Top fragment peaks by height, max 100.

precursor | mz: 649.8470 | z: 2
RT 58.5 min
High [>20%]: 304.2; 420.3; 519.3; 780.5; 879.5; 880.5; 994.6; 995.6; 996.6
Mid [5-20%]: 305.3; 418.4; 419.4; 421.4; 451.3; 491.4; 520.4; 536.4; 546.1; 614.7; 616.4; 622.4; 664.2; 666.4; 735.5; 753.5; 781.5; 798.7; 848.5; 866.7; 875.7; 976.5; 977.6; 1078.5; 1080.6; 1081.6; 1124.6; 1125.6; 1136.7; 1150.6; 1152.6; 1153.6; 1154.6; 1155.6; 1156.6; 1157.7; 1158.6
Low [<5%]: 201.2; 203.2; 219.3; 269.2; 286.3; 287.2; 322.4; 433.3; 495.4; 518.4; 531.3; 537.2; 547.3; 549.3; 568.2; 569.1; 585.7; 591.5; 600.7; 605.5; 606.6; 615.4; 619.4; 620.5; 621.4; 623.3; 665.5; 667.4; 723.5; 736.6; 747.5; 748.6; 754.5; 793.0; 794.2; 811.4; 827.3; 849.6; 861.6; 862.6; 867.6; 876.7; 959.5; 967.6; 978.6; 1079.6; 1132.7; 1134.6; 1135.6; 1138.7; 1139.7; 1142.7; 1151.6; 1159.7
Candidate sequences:
1. [iTRAQ8plex]-DVFSLEER 99%
PTMs: an iTRAQ 8-plex tag on the N-terminus; Formula: C50[13C]7H91N14[15N]O19; Calculated mass: 1297.6821 Da; Bonds covered: 7 of 7; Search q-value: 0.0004; Neutral mass: 1297.679 Da; Residues whose order the peaks leave open: none
Ion assignments: 286.3 y2-H2O; 287.2 y2-NH3; 304.2 y2; 420.3 b1; 421.4 b1 isotope; 433.3 y3; 491.4 a2; 519.3 b2; 520.4 b2 isotope; 616.4 y5-NH3; 666.4 b3; 667.4 b3 isotope; 735.5 b4-H2O; 736.6 b4-H2O isotope; 753.5 b4; 754.5 b4 isotope; 780.5 y6; 781.5 y6 isotope; 848.5 b5-H2O; 849.6 b5-H2O isotope; 861.6 y7-H2O; 866.7 b5; 867.6 b5 isotope; 879.5 y7; 880.5 y7 isotope; 977.6 b6-H2O; 978.6 b6-H2O isotope; 995.6 b6; 996.6 b6 isotope; 1124.6 b7; 1125.6 b7 isotope

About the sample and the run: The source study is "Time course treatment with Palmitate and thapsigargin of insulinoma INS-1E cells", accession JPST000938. The sample under study is from Rattus rattus. Experimental condition: material: INS-1E insulinoma cells; strain: INS-1E. Protease for the digest: trypsin. Fragmentation: CID; instrument: LTQ Orbitrap Velos. MS2 resolution: low (0.5 m/z tolerance).